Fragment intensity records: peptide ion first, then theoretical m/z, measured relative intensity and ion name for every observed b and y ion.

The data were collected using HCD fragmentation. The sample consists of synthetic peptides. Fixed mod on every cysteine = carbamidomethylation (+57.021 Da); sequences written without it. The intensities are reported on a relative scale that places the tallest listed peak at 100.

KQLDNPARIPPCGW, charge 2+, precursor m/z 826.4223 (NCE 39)
<pre>
add_peak(205.0972, 37) = y1;
add_peak(257.1608, 12) = b2;
add_peak(262.1186, 4) = y2;
add_peak(370.2449, 8) = b3;
add_peak(422.1493, 7) = y3;
add_peak(462.2565, 7) = b8 2+;
add_peak(485.2718, 8) = b4;
add_peak(519.2020, 30) = y4;
add_peak(599.3148, 5) = b5;
add_peak(616.2548, 100) = y5;
add_peak(729.3389, 4) = y6;
add_peak(762.3748, 4) = y13 2+;
add_peak(885.4399, 7) = y7;
add_peak(923.5057, 24) = b8;
add_peak(956.4771, 5) = y8;
add_peak(1053.5299, 42) = y9;
add_peak(1167.5728, 26) = y10;
add_peak(1282.5997, 12) = y11;
add_peak(1395.6838, 14) = y12
</pre>

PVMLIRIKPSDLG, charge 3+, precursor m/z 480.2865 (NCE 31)
<pre>
add_peak(189.1234, 18) = y2;
add_peak(197.1284, 44) = b2;
add_peak(304.1503, 1) = y3;
add_peak(328.1689, 10) = b3;
add_peak(355.7227, 4) = b6 2+;
add_peak(441.2530, 5) = b4;
add_peak(443.2613, 2) = y8 2+;
add_peak(476.3123, 4) = b8 2+;
add_peak(488.2351, 18) = y5;
add_peak(499.8033, 2) = y9 2+;
add_peak(524.8386, 2) = b9 2+;
add_peak(556.3453, 11) = y10 2+;
add_peak(568.3546, 10) = b10 2+;
add_peak(616.3301, 2) = y6;
add_peak(621.8655, 100) = y11 2+;
add_peak(625.8681, 21) = b11 2+;
add_peak(671.3998, 96) = y12 2+;
add_peak(710.4382, 2) = b6;
add_peak(823.5222, 2) = b7;
add_peak(885.5153, 1) = y8;
add_peak(951.6172, 5) = b8;
add_peak(998.5993, 2) = y9;
add_peak(1111.6833, 2) = y10
</pre>

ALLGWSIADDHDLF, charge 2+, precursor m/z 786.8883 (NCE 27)
<pre>
add_peak(185.1284, 100) = b2;
add_peak(298.2125, 43) = b3;
add_peak(355.2340, 28) = b4;
add_peak(541.3133, 20) = b5;
add_peak(694.8277, 28) = y12 2+;
add_peak(761.3101, 18) = y6;
add_peak(832.3472, 44) = y7;
add_peak(945.4312, 29) = y8;
add_peak(1032.4633, 89) = y9;
add_peak(1218.5426, 34) = y10;
add_peak(1275.5641, 82) = y11;
add_peak(1388.6481, 36) = y12
</pre>

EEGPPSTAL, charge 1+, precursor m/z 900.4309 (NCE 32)
<pre>
add_peak(316.1139, 4) = b3;
add_peak(413.1667, 4) = b4;
add_peak(488.2715, 18) = y5;
add_peak(510.2195, 6) = b5;
add_peak(585.3243, 100) = y6;
add_peak(597.2515, 4) = b6;
add_peak(642.3457, 23) = y7;
add_peak(698.2991, 10) = b7;
add_peak(769.3363, 9) = b8
</pre>

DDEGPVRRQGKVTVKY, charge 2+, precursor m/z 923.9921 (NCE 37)
<pre>
add_peak(231.0612, 9) = b2;
add_peak(310.1761, 36) = y2;
add_peak(360.1038, 3) = b3;
add_peak(409.2445, 4) = y3;
add_peak(417.1252, 4) = b4;
add_peak(510.2922, 6) = y4;
add_peak(609.3607, 5) = y5;
add_peak(619.8154, 6) = b11 2+;
add_peak(669.3497, 2) = b12 2+;
add_peak(715.9332, 3) = y12 2+;
add_peak(719.8735, 5) = b13 2+;
add_peak(744.4439, 69) = y13 2+;
add_peak(769.4077, 6) = b14 2+;
add_peak(808.9652, 100) = y14 2+;
add_peak(833.4552, 41) = b15 2+;
add_peak(866.4786, 48) = y15 2+;
add_peak(925.4486, 3) = b8;
add_peak(1078.6367, 4) = y9;
add_peak(1110.5287, 7) = b10
</pre>